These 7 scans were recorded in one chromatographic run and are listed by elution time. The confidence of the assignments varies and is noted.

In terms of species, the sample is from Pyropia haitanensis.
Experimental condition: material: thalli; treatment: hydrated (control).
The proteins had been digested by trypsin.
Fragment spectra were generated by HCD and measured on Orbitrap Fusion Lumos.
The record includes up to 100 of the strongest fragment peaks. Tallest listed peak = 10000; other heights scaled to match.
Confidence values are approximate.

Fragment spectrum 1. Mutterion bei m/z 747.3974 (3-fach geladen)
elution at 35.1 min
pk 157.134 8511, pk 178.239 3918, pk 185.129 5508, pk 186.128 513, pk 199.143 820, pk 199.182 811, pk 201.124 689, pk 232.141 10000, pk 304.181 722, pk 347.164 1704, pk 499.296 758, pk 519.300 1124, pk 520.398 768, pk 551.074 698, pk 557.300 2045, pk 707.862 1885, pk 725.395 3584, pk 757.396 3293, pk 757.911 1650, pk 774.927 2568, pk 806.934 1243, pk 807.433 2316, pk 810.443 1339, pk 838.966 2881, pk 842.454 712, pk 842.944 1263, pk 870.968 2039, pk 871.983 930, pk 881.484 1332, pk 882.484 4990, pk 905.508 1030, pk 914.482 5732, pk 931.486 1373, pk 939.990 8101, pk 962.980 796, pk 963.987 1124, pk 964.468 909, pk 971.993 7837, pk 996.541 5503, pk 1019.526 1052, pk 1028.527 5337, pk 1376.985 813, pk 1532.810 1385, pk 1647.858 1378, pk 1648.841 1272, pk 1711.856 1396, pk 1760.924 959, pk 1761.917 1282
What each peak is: 232.141 = y2+ +GR, 347.164 = y3+ +N(+0.98), 881.484 = y8+, 519.300 = y9++ +R, 707.862 = y12++ +M(+15.99)TE, 757.396 = y13++ +V, 806.934 = y14++ +V, 870.968 = y16++ +GA, 914.482 = y17++ +S, 971.993 = y18++ +D, 1028.527 = y19++ +L, 185.129 = b2+ +AL, 557.300 = b6+, 842.454 = b16++, 725.395 = y13-CH4SO++, 838.966 = y16-CH4SO++, 882.484 = y17-CH4SO++, 939.990 = y18-CH4SO++, 962.980 = y18-H2O++, 996.541 = y19-CH4SO++, 1019.526 = y19-H2O++, 157.134 = a2+, 199.143 = int. VV, 807.433 = y14++ iso1
Peptide matches:
#1 ALLDSGAVVM(+15.99)TERPVQPLN(+0.98)GR (prob. 99%)
Intensity explained: 75%

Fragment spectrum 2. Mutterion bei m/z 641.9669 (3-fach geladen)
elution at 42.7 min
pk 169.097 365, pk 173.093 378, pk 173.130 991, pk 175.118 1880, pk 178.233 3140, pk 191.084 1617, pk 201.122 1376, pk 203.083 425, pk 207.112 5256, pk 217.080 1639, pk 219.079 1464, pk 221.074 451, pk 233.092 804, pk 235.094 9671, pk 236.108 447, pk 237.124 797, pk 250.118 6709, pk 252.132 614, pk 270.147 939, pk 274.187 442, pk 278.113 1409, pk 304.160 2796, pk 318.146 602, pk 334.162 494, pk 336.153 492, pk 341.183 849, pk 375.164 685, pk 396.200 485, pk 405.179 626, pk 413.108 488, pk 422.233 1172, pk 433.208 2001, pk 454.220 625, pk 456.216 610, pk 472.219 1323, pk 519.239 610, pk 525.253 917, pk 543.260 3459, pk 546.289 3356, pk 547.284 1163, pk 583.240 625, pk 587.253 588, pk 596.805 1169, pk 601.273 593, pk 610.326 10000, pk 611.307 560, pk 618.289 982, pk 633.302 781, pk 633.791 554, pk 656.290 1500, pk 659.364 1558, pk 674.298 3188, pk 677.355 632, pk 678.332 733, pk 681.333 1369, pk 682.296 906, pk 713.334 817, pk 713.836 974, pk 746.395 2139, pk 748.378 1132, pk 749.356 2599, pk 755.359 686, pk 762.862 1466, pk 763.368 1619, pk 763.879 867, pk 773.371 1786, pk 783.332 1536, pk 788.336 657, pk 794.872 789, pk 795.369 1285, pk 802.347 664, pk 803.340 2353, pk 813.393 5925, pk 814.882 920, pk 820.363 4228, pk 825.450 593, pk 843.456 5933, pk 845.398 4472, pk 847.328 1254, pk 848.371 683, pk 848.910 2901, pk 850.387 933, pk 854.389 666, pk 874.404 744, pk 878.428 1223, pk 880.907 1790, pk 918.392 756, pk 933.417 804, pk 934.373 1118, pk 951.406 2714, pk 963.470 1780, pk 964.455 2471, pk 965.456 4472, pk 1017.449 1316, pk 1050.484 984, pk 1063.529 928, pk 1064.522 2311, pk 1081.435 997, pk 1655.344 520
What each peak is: 175.118 = y1+ +R, 304.160 = y2+ +E, 433.208 = y3+ +E, 546.289 = y4+ +L, 659.364 = y5+ +I, 746.395 = y6+ +S, 843.456 = y7+ +P, 422.233 = y7++, 519.239 = y9++ +GD(+21.98), 611.307 = y11++ +LA, 713.334 = y13++ +GM(+15.99), 794.872 = y14++ +Y, 845.398 = y15++ +T, 880.907 = y16++ +A, 336.153 = b3+ +YAT, 1081.435 = b10+, 825.450 = y7-H2O+, 681.333 = y13-CH4SO++, 762.862 = y14-CH4SO++, 813.393 = y15-CH4SO++, 848.910 = y16-CH4SO++, 318.146 = b3-H2O+, 207.112 = a2+, 713.836 = y13++ iso1, 763.368 = y14-CH4SO++ iso1, 795.369 = y14++ iso1
Peptide matches:
#1 YATYGM(+15.99)LAGDPSILEER with a sodium ion in place of a proton (+21.982 Da); the site is not settled (prob. 90%)

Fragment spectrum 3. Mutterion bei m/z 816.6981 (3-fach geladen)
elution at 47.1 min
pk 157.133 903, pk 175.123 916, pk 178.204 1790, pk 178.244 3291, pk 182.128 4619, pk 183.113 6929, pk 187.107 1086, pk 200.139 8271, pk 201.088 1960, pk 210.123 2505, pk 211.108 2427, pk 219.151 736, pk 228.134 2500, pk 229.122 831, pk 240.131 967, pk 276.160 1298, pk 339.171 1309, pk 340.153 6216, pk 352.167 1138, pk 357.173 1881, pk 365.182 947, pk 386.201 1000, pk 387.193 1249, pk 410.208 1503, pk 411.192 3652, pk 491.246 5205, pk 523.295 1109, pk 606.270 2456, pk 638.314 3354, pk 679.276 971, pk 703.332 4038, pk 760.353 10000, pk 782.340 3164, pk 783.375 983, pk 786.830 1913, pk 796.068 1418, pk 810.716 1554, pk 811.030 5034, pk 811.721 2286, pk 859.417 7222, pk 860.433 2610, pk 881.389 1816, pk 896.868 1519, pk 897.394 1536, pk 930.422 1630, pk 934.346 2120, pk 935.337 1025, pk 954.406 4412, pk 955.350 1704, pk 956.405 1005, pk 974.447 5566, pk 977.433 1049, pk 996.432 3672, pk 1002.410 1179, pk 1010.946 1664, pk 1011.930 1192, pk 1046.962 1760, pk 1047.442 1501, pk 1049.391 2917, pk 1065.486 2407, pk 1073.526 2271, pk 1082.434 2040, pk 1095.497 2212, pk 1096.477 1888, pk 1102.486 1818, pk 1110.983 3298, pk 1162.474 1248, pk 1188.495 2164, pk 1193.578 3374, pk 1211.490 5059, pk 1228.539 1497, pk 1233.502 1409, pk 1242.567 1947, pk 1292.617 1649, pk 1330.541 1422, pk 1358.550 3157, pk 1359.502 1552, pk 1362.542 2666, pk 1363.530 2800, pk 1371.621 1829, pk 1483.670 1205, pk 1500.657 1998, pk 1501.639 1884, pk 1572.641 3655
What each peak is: 276.160 = y2+ +EK, 491.246 = y4+ +SQ, 606.270 = y5+ +D, 703.332 = y6+ +P, 352.167 = y6++, 760.353 = y7+ +G, 859.417 = y8+ +V, 996.432 = y9+ +D(+21.98), 1095.497 = y10+ +V, 1242.567 = y11+ +F, 1371.621 = y12+ +E, 1500.657 = y13+ +E, 896.868 = y15++ +YE, 954.406 = y16++ +D, 1010.946 = y17++ +I, 1110.983 = y19++ +EA, 228.134 = b2+ +QV, 357.173 = b3+ +E, 386.201 = y3-H2O+, 387.193 = y3-NH3+, 1002.410 = y17-NH3++, 1102.486 = y19-NH3++, 210.123 = b2-H2O+, 211.108 = b2-NH3+, 339.171 = b3-H2O+, 340.153 = b3-NH3+, 410.208 = b4-H2O+, 411.192 = b4-NH3+, 523.295 = b5-H2O+, 638.314 = b6-H2O+, 930.422 = b8-H2O+, 1188.495 = b10-H2O+, 1572.641 = b13-NH3+, 200.139 = a2+, 811.030 = p-NH3+++, 201.088 = int. EA
Peptide matches:
#1 QVEAIDYEEEFVDVGPDSQEK plus a sodium ion in place of a proton (+21.982 Da), site not determined (prob. 90%)

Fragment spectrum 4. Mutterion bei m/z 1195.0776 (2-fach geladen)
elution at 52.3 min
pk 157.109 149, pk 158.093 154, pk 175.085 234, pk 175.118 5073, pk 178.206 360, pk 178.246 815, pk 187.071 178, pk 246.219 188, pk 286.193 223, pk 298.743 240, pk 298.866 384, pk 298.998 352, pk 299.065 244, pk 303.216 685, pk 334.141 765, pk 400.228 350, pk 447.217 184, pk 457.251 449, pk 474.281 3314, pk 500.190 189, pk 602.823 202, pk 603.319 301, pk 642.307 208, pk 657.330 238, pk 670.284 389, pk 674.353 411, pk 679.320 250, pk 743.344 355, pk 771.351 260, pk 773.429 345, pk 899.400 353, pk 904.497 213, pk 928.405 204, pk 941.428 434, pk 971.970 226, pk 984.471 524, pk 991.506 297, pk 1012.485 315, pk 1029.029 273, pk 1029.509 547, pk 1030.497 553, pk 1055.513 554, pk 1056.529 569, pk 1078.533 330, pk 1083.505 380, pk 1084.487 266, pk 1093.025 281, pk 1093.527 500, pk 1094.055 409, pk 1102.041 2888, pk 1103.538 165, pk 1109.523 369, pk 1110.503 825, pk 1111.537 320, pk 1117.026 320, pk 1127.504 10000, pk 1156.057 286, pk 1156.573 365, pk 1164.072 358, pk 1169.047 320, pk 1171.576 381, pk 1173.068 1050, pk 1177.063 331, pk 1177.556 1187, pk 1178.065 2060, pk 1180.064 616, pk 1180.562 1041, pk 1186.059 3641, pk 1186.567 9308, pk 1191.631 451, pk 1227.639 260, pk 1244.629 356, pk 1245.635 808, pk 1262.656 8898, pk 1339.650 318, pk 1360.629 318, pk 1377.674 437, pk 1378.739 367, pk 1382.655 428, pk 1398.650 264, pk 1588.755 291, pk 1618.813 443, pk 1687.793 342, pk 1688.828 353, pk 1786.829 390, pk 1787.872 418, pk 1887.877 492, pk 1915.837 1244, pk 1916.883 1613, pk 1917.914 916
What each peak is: no ion series assigned
Peptide matches: unidentified

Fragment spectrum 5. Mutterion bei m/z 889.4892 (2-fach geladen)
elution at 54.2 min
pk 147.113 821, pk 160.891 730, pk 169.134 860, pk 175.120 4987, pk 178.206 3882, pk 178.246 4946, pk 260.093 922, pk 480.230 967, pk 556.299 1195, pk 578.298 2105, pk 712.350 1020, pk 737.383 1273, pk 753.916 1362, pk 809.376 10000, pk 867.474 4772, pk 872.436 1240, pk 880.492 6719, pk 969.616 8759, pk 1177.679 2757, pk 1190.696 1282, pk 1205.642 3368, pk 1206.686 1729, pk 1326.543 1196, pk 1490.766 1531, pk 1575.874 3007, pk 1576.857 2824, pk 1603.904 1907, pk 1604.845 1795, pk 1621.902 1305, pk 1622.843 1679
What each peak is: no ion series assigned
Peptide matches: no confident match

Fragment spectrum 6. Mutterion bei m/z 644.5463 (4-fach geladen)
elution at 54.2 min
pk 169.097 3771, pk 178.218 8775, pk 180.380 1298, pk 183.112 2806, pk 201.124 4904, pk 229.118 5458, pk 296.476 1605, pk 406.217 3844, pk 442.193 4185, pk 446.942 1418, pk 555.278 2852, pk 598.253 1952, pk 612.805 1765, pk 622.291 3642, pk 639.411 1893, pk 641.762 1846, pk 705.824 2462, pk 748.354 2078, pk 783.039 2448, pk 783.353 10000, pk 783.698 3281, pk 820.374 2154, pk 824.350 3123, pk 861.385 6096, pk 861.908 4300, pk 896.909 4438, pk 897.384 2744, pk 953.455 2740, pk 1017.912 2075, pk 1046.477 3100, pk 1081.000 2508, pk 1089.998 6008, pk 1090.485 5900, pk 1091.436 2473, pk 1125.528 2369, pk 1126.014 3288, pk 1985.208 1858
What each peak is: 406.217 = y4+, 622.291 = y6+ +TD, 824.350 = y8+ +SD, 861.385 = y16++, 896.909 = y17++ +A, 953.455 = y18++ +I, 1046.477 = y20++ +GE, 1089.998 = y21++ +S, 1125.528 = y22++ +A, 229.118 = b2+ +ID, 1081.000 = y21-H2O++, 201.124 = a2+
Peptide matches:
#1 IDPASGEIAGVFVSEQLSDTDMGAK plus a calcium ion in place of two protons (+37.947 Da), site not determined (prob. 40%)
#2 anything else (prob. 60%)

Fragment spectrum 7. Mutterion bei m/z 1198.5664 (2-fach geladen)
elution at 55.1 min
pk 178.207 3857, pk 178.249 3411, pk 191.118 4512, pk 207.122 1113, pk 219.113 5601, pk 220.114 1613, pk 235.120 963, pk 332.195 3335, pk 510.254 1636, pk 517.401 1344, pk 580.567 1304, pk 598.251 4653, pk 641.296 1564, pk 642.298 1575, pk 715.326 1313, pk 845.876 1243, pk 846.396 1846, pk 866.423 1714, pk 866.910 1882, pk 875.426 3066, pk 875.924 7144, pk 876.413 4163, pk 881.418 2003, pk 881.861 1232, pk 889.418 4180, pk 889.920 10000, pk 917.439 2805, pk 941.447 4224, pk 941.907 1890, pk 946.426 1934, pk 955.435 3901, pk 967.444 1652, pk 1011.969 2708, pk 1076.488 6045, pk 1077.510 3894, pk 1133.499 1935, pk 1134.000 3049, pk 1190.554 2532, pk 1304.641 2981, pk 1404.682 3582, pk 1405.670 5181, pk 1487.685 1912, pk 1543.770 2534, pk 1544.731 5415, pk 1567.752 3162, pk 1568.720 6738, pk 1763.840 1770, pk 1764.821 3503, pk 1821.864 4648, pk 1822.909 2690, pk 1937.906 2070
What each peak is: 510.254 = y4+, 641.296 = y5+ +M, 1076.488 = y10+, 1763.840 = y16+, 219.113 = b2+ +AF, 332.195 = b3+ +L, 191.118 = a2+
Peptide matches:
#1 AFLEDGPVYTNISGGPHMIENL plus a sodium ion in place of a proton (+21.982 Da), site not determined (prob. 40%)
#2 anything else (prob. 60%)